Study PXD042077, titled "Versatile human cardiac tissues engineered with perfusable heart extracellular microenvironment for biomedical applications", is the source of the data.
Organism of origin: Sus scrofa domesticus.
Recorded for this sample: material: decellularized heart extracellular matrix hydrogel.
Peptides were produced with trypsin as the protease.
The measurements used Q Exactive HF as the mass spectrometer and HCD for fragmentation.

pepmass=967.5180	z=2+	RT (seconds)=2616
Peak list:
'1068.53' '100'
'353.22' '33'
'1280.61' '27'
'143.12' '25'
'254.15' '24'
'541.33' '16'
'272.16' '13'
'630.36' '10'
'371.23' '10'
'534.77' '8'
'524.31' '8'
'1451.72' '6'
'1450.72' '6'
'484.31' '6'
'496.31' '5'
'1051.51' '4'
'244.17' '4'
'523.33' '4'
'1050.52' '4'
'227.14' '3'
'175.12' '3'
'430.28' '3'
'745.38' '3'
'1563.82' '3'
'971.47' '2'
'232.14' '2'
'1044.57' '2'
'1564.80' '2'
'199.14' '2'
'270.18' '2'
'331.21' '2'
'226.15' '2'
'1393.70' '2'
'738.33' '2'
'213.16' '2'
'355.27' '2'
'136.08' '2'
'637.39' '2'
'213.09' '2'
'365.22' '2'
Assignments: [(175.12, "y1 +R"), (232.14, "y2 +G"), (331.21, "y3 +V"), (430.28, "y4 +V"), (630.36, "y6 +AE"), (745.38, "y7 +D"), (971.47, "y9 +PE"), (1068.53, "y10 +P"), (534.77, "y10 2+"), (1280.61, "y12 +PD"), (1393.70, "y13 +L"), (1450.72, "y14 +G"), (1563.82, "y15 +L"), (272.16, "b2 +[Carbamidomethyl]-LT"), (371.23, "b3 +V"), (484.31, "b4 +L"), (541.33, "b5 +G"), (1050.52, "y10-H2O"), (1051.51, "y10-NH3"), (254.15, "b2-H2O"), (353.22, "b3-H2O"), (523.33, "b5-H2O"), (143.12, "a1"), (244.17, "a2"), (199.14, "internal VV"), (213.09, "internal PD"), (213.16, "internal VL"), (270.18, "internal VLG"), (1451.72, "y14 13C")]
Peptide call: [Carbamidomethyl]-LTVLGLPDPPEDAEVVGR
Estimated probability: 0.60
Measured neutral mass: 1933.021 Da